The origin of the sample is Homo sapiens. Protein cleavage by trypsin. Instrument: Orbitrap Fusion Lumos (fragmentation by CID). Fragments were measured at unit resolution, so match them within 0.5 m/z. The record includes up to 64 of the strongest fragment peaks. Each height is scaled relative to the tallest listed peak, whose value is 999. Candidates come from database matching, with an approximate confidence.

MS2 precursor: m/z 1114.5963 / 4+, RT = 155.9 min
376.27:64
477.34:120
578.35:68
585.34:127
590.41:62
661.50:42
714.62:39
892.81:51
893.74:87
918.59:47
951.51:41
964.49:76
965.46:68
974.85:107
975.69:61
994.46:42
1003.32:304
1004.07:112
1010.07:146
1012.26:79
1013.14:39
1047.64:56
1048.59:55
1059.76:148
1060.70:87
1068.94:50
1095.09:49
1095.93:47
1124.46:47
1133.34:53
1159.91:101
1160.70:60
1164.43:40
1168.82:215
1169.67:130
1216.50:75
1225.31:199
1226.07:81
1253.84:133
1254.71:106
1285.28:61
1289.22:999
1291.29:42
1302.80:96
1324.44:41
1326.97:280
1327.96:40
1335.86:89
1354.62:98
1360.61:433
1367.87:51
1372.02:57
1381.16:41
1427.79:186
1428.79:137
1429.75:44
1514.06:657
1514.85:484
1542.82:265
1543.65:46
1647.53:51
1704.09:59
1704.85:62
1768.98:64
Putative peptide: M(ox)RGPEPGPQPTMEGDVLDTLEALGYK(tmt)GPLLEEQALTK(tmt)
Match confidence: tentative, 55%
Lower-ranked matches: MRGPEPGPQPTM(ox)EGDVLDTLEALGYK(tmt)GPLLEEQALTK(tmt) [doubtful, 35%]; something unlisted [doubtful, 10%]
The fragments leave the site open.
From protein: Protein FAM98B (FAM98B, Q52LJ0)
Protein positions: 1-37
Organism: Homo sapiens
Precursor neutral mass: 4454.356 Da
Identified fragments for the leading candidate: y1 +K(tmt) 376.27, y2 +T 477.34, y3 +L 590.41, y4 +A 661.50, y6 +EQ 918.59, y7 +E 1047.64, y11 1427.79, y11²⁺ 714.62, y13²⁺ +YK(tmt) 974.85, y14²⁺ +G 1003.32, y15²⁺ +L 1059.76, y16²⁺ +A 1095.09, y17²⁺ +E 1159.91, y18²⁺ +L 1216.50, y20²⁺ +DT 1324.44, b11 1164.43, b25²⁺ 1335.86, b34³⁺ 1289.22, b36³⁺ +LT 1360.61, b19-H2O²⁺ 1004.07, b25-H2O²⁺ or b35³⁺ 1326.97, y11 isotope 1428.79